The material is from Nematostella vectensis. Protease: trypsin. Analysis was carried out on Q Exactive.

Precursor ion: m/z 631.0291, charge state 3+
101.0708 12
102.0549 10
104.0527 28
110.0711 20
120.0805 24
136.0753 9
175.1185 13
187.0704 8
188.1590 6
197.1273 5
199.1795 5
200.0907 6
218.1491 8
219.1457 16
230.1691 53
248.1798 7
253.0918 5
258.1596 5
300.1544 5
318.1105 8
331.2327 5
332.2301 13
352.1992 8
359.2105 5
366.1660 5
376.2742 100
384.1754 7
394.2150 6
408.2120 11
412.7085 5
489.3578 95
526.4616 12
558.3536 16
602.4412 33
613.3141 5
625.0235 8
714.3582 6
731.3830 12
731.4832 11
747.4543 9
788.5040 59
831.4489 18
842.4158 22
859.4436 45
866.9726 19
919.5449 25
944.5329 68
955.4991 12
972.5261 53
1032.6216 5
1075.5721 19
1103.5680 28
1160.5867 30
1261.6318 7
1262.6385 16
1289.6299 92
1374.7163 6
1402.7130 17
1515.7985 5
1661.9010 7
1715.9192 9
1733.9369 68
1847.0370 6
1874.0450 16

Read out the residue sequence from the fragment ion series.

Precursor at m/z 631.0291 and 3+, hence neutral mass 1890.065 Da.

From a start of water plus a proton (19.018), the y ions read from the C-terminal end:
y1 376.2742: +357.2564 = K(+229.16)
y2 489.3578: +113.0836 = L/I
y3 602.4412: +113.0834 = L/I
y4 731.4832: +129.0420 = E
y5 788.5040: +57.0208 = G
y6 919.5449: +131.0409 = M
y7 1032.6216: +113.0767 = L/I
From the final y ion to the whole peptide (MH+): 858.45 = a gap, not read here

b series read N-terminus first; origin at a proton (1.007):
b1 359.2105: +358.2032 = E with the terminal +229.16
b ion 731.3830: +372.1725 = tentatively W + W
b ion 859.4436: +128.0606 = Q
b ion 972.5261: +113.0825 = L/I
b ion 1103.5680: +131.0419 = M
b ion 1160.5867: +57.0187 = G
b ion 1289.6299: +129.0432 = E
b ion 1402.7130: +113.0831 = L/I
b ion 1515.7985: +113.0855 = L/I
From the last b ion to the whole peptide (MH+ - H2O): 357.26 = K(+229.16)

Sequence with mass gaps: (tmt)-E<gap 372.1725>QLMGELLK(tmt). Leu and Ile weigh the same, so both are written L.

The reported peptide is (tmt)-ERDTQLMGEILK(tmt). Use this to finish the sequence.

RDT accounts for the 372.1725 gap (calc. 372.176).
Peptide mass: 1890.065 Da (calculated).

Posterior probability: 0.99
Peak assignments: imm(Q) = 101.0708, imm(E) = 102.0549, imm(M) = 104.0527, internal-GE = 187.0704, tag ion = 230.1691, b2(2+) = 258.1596, internal-GEI = 300.1544, internal-MGE = 318.1105, b1 = 359.2105, y1 = 376.2742, y2 = 489.3578, y3 = 602.4412, b3-17 = 613.3141, precursor-18(3+) = 625.0235, b4-17 = 714.3582, b4 = 731.3830, y4 = 731.4832, y5 = 788.5040, a5 = 831.4489, b5-17 = 842.4158, b5 = 859.4436, y6 = 919.5449, a6 = 944.5329, b6-17 = 955.4991, b6 = 972.5261, y7 = 1032.6216, a7 = 1075.5721, b7 = 1103.5680, b8 = 1160.5867, a9 = 1261.6318, b9 = 1289.6299, a10 = 1374.7163, b10 = 1402.7130, b11 = 1515.7985